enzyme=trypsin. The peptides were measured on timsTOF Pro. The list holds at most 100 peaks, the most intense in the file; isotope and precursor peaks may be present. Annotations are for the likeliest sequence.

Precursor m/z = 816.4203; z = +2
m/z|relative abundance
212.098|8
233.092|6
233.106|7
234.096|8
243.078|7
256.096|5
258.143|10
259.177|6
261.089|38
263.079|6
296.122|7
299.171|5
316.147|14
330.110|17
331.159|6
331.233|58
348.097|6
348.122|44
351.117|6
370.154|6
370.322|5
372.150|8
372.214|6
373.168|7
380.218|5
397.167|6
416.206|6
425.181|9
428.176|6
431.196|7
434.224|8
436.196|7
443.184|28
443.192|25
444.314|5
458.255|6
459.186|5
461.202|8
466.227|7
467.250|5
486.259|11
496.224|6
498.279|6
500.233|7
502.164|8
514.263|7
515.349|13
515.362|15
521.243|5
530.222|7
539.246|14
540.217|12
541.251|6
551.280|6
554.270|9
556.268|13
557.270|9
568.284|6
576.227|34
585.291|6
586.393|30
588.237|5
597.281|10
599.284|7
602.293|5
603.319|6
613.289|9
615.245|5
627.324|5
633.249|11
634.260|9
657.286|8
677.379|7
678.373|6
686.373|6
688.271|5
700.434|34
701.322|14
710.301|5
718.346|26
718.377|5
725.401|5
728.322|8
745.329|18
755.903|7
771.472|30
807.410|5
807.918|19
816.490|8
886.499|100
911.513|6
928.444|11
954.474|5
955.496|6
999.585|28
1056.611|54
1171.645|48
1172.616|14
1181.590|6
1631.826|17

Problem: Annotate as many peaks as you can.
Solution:
- y3, 331.233
- y4, 444.314
- y5, 515.362
- y6, 586.393
- y7, 700.434
- y8, 771.472
- y9, 886.499
- y10, 999.585
- y11, 1056.611
- y12, 1171.645
- y14++, 686.373
- b2, 261.089
- b3, 348.122
- b4, 461.202
- b5, 576.227
- b6, 633.249
- y14-H2O++, 677.379
- b2-H2O, 243.078
- b3-H2O, 330.110
- b4-H2O, 443.192
- b6-H2O, 615.245
- b7-H2O, 728.322
- a2, 233.092
- precursor-H2O++, 807.410
- precursor-NH3++, 807.918
- precursor, 1631.826
- internal-DANA, 372.150

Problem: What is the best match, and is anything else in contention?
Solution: MESLDGIDANAAILAK
Estimated confidence: near certain, 99%

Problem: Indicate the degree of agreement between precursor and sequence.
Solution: From the calculated m/z, 816.4191, an error of +1.5 ppm follows.